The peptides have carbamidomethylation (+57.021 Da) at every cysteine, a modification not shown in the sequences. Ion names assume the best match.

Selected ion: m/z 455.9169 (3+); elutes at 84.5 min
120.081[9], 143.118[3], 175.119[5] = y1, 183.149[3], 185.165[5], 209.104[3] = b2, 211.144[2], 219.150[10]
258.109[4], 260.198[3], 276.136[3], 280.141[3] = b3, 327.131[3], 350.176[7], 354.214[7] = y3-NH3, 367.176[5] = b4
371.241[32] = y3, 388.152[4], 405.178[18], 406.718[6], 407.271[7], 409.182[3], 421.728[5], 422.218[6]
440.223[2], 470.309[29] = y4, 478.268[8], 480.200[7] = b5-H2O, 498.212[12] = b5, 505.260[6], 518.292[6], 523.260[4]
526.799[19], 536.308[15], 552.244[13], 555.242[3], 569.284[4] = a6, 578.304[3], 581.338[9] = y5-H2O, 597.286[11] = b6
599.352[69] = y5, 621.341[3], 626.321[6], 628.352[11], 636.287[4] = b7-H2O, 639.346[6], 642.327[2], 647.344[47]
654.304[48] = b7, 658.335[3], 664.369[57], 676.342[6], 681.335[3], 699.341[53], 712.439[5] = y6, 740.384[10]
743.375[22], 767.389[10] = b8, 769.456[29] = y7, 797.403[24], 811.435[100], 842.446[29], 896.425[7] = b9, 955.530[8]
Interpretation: AHASMVGIEVPVR [confident]
Chemical formula: C59H100N18O17S
Calculated mass: 1364.7235 Da
Protein: Phosphoglycerate kinase (BN1205_009660, B9QI15)
Location: 173-185
Organism: Toxoplasma gondii

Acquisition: Organisms in this study: Homo sapiens and Toxoplasma gondii RH. Sample details: strain: RH AP2XII-1 mAID / AP2XI-2 mAID; material: infected human foreskin fibroblast cells; genotype: AP2XII-1 and AP2XI-2 conditional double knockdown (auxin-inducible degron); treatment: indole-3-acetic acid (AP2 depletion); time: 48 h; medium: DMEM with 10% fetal bovine serum. Proteolysis: trypsin. What were the spectra measured on? Q Exactive HF.